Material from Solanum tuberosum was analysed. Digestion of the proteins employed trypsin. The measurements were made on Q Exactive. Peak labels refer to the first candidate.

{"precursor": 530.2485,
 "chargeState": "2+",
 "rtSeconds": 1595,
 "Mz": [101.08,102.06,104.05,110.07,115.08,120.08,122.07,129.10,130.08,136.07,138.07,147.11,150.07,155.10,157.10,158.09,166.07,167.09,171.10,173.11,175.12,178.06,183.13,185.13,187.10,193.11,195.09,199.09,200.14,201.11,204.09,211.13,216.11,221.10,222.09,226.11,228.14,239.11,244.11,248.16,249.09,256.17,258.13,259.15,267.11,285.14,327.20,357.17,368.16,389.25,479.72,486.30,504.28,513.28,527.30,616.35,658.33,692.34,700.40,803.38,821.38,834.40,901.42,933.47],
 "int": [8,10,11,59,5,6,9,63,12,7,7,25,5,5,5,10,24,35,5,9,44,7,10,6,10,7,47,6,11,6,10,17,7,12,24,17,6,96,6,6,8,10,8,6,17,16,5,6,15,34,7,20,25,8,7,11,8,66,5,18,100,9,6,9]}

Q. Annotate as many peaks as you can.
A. 175.12 y1; 389.25 y3; 504.28 y4; 692.34 y6; 821.38 y7; 479.72 y8++; 239.11 b2; 368.16 b3; 158.09 y1-NH3; 803.38 y7-H2O; 221.10 b2-H2O; 267.11 int(HE); 104.05 M immonium; 110.07 H immonium

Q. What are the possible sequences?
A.
1) THEGMDLTR	0.99

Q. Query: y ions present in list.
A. y1, y3, y4, y6, y7 and y8.